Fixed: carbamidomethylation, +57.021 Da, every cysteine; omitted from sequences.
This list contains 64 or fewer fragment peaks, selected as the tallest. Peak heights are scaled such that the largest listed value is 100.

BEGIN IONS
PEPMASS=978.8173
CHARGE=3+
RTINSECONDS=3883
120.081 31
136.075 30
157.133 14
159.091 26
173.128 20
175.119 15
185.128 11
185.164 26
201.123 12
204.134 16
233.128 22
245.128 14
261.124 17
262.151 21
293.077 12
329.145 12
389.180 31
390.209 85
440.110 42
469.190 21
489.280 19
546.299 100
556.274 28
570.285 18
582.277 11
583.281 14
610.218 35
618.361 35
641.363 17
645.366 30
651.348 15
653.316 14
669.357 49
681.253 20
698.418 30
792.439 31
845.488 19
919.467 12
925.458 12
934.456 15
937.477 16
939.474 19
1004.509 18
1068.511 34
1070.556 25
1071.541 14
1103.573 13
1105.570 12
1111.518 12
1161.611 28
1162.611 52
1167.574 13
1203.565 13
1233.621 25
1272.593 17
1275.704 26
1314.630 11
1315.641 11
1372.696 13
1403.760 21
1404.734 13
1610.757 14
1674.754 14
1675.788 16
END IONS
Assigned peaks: y1 +R 175.119, y2 +S 262.151, y4 +GA 390.209, y5 +V 489.280, y6 +G 546.299, y7 +V 645.366, y8 +F 792.439, y9 +M[Oxidation] 939.474, y10 +E 1068.511, y11 +V 1167.574, y12 +F 1314.630, y16 1674.754, b2 +AI 185.128, b7 570.285, b8 +V 669.357, b15 1404.734, y2-NH3 245.128, y10-CH4SO 1004.509, b8-H2O 651.348, a2 157.133, a8 641.363, int(AGEA) 329.145, F immonium 120.081, y12 13C 1315.641
Shortlist:
* AIAGEAGVPFFSISGSEFVEM[Oxidation]FVGVGASR (0.99)
Modifications: oxidation on M21; Share of listed intensity explained: 43%; Bonds covered: 16 of 28; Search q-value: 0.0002; Order not fixed by the main ion series: A1-I2, A3-G7, P9-I13, S14-G15, S16-E17, G26-A27

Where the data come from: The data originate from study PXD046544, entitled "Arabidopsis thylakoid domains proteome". Organism: Arabidopsis thaliana. Thylakoids from rosettes solubilised with digitonin, fractions pelleted by differential centrifugation; short SDS-PAGE, in-gel trypsin digestion; C18 nanoLC 60 min gradient, Q Exactive HF data-dependent MS/MS, iRT peptides spiked. Conditions of this sample: strain: Col-0; genotype: wild type; material: thylakoid stroma lamellae fraction. Protein digestion was performed with trypsin. Precursor fragmentation: HCD.